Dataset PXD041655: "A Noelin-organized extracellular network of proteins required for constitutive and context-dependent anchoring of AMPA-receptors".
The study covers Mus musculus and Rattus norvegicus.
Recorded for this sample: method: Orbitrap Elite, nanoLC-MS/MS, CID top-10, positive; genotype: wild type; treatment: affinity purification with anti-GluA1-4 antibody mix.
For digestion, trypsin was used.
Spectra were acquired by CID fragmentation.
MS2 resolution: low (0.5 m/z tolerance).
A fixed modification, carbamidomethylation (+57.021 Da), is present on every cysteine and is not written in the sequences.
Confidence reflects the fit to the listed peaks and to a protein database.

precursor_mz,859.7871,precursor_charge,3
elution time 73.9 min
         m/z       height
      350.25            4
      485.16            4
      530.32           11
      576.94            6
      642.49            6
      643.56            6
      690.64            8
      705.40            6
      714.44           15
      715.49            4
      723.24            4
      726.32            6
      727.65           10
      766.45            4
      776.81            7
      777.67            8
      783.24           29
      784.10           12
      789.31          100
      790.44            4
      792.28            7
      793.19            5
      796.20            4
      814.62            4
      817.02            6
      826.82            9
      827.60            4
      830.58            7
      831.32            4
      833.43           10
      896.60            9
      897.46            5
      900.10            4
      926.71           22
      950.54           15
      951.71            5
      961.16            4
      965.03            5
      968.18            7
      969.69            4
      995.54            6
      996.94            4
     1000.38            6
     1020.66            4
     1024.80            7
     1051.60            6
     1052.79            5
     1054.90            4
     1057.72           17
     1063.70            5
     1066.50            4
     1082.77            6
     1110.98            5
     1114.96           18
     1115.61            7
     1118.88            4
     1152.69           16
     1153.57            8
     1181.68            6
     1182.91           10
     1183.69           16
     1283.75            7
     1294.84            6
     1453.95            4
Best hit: VIHDNFGIVEGLMTTVHAIT[-18.0106]ATQK
Est. probability: 45%
Alternative assignments: VIHDNFGIVEGLMTTVHAITAT[-18.0106]QK (confidence 40%)
Positional isomers that this scan does not fully resolve.
Observed mass: 2576.339 Da
Fragment matches for the first candidate: {"350.25": "b3", "530.32": "y5", "576.94": "y11^2", "642.49": "y12^2", "714.44": "y7", "715.49": "y7+i", "726.32": "b6", "727.65": "y14^2", "766.45": "b7-NH3", "789.31": "y22^3", "814.62": "b15^2", "826.82": "y23^3", "833.43": "y8-H2O or y16-NH3^2", "896.60": "b8", "897.46": "b8+i", "926.71": "y18^2", "950.54": "y9", "951.71": "y9+i", "968.18": "b18^2", "995.54": "b9", "1024.80": "b19^2", "1051.60": "y10", "1052.79": "y10+i", "1114.96": "y21^2", "1152.69": "y11", "1153.57": "y11+i", "1181.68": "b11", "1182.91": "y22^2", "1283.75": "y12", "1294.84": "b12", "1453.95": "y14"}